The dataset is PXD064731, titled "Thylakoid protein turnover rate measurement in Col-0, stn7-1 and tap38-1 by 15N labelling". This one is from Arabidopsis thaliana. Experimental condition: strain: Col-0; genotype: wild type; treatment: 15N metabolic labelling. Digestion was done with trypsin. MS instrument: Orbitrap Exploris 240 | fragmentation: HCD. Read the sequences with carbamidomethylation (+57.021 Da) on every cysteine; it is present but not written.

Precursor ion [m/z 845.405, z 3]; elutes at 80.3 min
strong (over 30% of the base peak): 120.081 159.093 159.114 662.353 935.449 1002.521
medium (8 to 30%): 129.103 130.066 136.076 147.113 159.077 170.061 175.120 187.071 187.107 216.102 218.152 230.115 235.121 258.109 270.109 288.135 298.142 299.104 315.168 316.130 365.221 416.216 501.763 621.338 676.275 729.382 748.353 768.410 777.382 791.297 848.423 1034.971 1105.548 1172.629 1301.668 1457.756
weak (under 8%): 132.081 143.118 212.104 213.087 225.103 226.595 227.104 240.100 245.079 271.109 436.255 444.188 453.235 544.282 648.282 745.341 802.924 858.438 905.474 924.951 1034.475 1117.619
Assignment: WEQELDEFGVEGIPHFAFLDR (prob. 0.99)
PTMs: none | Chemical formula: C118H164N28O35 | Monoisotopic mass: 2533.1914 Da | Share of listed intensity explained: 51% | Bonds covered: 12 of 20 | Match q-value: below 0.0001
Identified fragments: imm(F) 120.081 | int(EG-CO) 159.077 | imm(W) 159.093 | y1 175.120 | int(EG) 187.071 | int(EQ-CO) 230.115 | int(PH) 235.121 | int(EQ-H2O) 240.100 | int(DE) 245.079 | int(EQ) 258.109 | a2 288.135 | b2 316.130 | b3 444.188 | y7++ 453.235 | y8++ 501.763 | y5 621.338 | y13++ 729.382 | y6 768.410 | y14++ 802.924 | y15-H2O++ 858.438 | y7 905.474 | y16++ 924.951 | y8 1002.521 | y10 1172.629 | y11 1301.668 | y13 1457.756